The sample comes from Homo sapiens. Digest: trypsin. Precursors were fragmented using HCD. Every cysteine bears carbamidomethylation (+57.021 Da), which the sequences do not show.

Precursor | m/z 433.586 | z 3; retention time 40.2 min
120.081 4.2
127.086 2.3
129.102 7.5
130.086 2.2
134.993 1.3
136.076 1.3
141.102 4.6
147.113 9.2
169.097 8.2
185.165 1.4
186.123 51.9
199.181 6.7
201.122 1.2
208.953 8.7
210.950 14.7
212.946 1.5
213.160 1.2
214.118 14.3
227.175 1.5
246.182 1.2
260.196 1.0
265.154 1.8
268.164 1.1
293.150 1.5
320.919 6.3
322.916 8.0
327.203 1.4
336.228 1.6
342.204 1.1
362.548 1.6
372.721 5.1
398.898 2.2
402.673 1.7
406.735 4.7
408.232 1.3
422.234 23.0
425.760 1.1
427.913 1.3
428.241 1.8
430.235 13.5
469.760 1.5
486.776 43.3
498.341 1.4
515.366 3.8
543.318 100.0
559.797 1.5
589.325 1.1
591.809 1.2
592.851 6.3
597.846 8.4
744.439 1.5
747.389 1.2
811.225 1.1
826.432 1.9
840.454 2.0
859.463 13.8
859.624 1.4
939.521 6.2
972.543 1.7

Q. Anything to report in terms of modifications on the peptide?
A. No modifications to list.

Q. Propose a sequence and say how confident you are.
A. NVLLDNDRLVK (confidence 99%)

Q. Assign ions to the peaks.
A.
129.10 → y1-H2O
130.09 → y1-NH3
147.11 → y1
185.17 → VL-CO internal
186.12 → a2
199.18 → LL-CO internal
213.16 → VL internal
214.12 → b2
227.18 → LL internal
246.18 → y2
327.20 → b3
342.20 → LLD internal
362.55 → y9 3+
372.72 → y6 2+
427.91 → precursor-NH3 3+
430.24 → y7 2+
486.78 → y8 2+
498.34 → y4-NH3
515.37 → y4
543.32 → y9 2+
592.85 → y10 2+
744.44 → y6
859.46 → y7
972.54 → y8